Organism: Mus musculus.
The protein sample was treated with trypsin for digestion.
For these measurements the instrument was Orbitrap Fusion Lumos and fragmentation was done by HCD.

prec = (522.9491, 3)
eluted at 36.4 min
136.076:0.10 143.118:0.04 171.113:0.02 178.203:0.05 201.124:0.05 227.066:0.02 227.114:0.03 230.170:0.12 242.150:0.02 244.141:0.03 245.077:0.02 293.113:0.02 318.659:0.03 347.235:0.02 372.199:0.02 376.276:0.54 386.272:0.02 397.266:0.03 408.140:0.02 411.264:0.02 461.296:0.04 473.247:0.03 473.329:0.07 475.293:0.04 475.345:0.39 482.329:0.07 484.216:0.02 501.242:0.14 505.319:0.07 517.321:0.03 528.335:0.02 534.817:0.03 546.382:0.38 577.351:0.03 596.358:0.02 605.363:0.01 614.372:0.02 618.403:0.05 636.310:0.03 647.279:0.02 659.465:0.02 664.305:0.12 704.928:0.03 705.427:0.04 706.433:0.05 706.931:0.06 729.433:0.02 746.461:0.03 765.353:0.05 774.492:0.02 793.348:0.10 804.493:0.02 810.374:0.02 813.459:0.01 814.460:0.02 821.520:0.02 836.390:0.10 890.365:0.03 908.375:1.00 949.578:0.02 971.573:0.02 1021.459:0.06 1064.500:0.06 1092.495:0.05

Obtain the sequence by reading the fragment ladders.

For precursor m/z 522.9491 and charge 3+: neutral mass 1565.825 Da.

From the C-terminus, the y series, with water plus one proton (19.018) as its origin:
y1 376.276: +357.258 = K(+229.16)
y2 475.345: +99.069 = V
y3 546.382: +71.037 = A
y4 659.465: +113.083 = L/I
y5 774.492: +115.027 = D
Intact peptide (MH+) less the final y ion: 792.34 = an unread stretch

b series, read from the N-terminus, beginning at a proton (1.007):
b2 244.141: +243.134 = possibly R + S (order not shown)
b3 372.199: +128.058 = Q
b4 501.242: +129.043 = E
b5 664.305: +163.063 = Y
b6 793.348: +129.043 = E
b7 908.375: +115.027 = D
b8 1021.459: +113.084 = L/I
b9 1092.495: +71.036 = A
From the final b ion to the whole peptide (MH+ minus water): 456.33 = possibly K(+229.16) + V (order not shown)

Partial sequence: [243.134 Da]QEYEDLAVK(tmt). L = Leu or Ile.

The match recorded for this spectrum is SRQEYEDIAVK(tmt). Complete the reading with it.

SR weighs 243.133, for the gap of 243.134.
Its calculated mass is 1565.825 Da, and the precursor gives 1565.825.

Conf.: confident
Identified fragments:
b7	908.38
y1	376.28
y2	475.35
y3	546.38
b4	501.24
whole tag	230.17
b5	664.31
b6	793.35
imm Y	136.08
a9	1064.50
b8	1021.46
a6	765.35
b9	1092.50
int AV-CO	143.12
b2	244.14
b2-NH3	227.11
a4	473.25
b7-H2O	890.37
a5	636.31
b4-NH3	484.22
y5	774.49
y4	659.47
int ED-H2O	227.07
int ED	245.08
int YED	408.14
int EY	293.11
int AV	171.11
b5-NH3	647.28
b3	372.20